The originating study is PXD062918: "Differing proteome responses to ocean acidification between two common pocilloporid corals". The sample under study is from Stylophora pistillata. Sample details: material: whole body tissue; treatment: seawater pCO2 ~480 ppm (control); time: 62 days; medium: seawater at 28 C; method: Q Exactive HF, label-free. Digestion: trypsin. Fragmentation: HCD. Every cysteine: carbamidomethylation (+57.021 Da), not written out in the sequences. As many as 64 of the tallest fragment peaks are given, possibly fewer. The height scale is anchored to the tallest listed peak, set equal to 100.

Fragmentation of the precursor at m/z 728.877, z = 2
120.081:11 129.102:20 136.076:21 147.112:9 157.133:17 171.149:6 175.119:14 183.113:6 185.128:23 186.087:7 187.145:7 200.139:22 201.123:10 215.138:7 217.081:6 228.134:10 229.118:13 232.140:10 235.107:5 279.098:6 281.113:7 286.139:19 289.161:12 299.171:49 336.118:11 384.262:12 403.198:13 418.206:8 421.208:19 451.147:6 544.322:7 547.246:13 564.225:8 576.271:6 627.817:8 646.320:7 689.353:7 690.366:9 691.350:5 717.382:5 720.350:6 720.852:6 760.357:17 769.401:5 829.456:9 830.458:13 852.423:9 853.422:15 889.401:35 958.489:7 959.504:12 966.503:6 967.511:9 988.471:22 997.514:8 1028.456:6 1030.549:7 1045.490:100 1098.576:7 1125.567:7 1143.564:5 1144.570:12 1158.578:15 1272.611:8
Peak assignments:
* 175.119 = y1 +R
* 289.161 = y2 +N
* 418.206 = y3 +E
* 547.246 = y4 +E
* 646.320 = y5 +V
* 760.357 = y6 +N
* 889.401 = y7 +E
* 988.471 = y8 +V
* 1045.490 = y9 +G
* 1158.578 = y10 +I
* 1272.611 = y11 +N
* 185.128 = b2 +LA
* 299.171 = b3 +N
* 1028.456 = y9-NH3
* 157.133 = a2
* 186.087 = int AN
* 200.139 = int NI-CO
* 201.123 = int VE-CO
* 228.134 = int NI
* 229.118 = int VE
* 286.139 = int GVE
Best candidate: LANIGVENVEENR
Probability: 99%
Calculated mass: 1455.7318 Da
Bond coverage: 11 of 12
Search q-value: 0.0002
From protein: Fructose-bisphosphate aldolase (AWC38_SpisGene17510, A0A2B4RNP2)
Position in protein: 50-62
Protein's organism: Stylophora pistillata
Observed mass: 1455.739 Da